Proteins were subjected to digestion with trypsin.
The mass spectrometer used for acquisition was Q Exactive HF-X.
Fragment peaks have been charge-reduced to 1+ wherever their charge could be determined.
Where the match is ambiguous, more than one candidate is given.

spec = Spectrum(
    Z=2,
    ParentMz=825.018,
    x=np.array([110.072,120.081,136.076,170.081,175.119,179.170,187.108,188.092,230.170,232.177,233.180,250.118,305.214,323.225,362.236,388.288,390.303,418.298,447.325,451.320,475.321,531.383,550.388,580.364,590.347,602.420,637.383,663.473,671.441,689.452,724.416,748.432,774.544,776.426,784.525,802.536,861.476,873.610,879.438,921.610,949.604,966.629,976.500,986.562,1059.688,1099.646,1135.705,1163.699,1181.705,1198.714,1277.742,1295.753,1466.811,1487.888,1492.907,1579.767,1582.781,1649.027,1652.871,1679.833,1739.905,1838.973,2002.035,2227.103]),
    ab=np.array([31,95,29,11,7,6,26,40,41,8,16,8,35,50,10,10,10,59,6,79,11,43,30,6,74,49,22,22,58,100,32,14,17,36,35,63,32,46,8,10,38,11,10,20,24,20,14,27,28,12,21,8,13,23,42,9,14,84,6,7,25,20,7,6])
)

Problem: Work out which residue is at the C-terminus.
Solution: K, that is, lysine.

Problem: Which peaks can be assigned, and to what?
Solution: 451.320 (y(1) +K[TMTpro]), 550.388 (y(2) +V), 663.473 (y(3) +I), 873.610 (y(5) +PL), 1059.688 (y(6) +W), 362.236 (b(1) +[TMTpro]-G), 475.321 (b(2) +L), 590.347 (b(3) +D), 776.426 (b(4) +W), 986.562 (b(6) +PL), 1099.646 (b(7) +I), 1198.714 (b(8) +V), 447.325 (a(2)), 748.432 (a(4)), 1649.027 (prec), 305.214 (cleaved tag)

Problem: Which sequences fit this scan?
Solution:
1. [TMTpro]-GLDWPLIVK[TMTpro]	very high

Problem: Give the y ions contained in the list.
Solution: y1, y2, y3, y5 and y6.

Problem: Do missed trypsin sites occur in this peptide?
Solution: Missed cleavages: none.